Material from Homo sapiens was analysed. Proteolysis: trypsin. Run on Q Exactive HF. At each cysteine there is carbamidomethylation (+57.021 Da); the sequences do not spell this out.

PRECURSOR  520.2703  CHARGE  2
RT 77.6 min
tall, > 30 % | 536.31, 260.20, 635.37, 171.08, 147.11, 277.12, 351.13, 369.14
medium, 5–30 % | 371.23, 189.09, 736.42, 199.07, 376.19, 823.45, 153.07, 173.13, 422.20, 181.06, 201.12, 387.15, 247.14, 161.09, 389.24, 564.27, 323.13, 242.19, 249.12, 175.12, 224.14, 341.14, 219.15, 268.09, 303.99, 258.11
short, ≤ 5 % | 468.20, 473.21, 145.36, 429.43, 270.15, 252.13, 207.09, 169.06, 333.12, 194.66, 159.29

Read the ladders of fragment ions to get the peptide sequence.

Precursor m/z = 520.2703, charge = 2+, neutral mass = 1038.526 Da.

y ions: C-terminus first, starting mass water plus a proton (19.018):
y1 147.11: +128.09 = K
y2 260.20: +113.09 = L/I
y3 389.24: +129.04 = E
y4 536.31: +147.07 = F
y5 635.37: +99.06 = V
y6 736.42: +101.05 = T
y7 823.45: +87.03 = S
Remaining mass between the last y ion and MH+: 216.08 = a gap consistent with D + T, or E + S

Reading, N- to C-terminus: <gap 216.08>STVFELK (unresolved stretches are given as masses). Each L may be isoleucine.

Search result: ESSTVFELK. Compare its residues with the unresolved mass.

216.08 = ES (calculated 216.075)
The peptide's calculated mass is 1038.523 Da.

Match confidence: very high
Assigned peaks: 147.11 y1, 173.13 internal-TV-CO, 189.09 a2, 199.07 b2-H2O, 201.12 internal-TV, 219.15 internal-VF-CO, 242.19 y2-H2O, 247.14 internal-VF, 249.12 internal-FE-CO, 260.20 y2, 277.12 internal-FE, 371.23 y3-H2O, 376.19 internal-VFE, 387.15 b4-H2O, 389.24 y3, 536.31 y4, 635.37 y5, 736.42 y6, 823.45 y7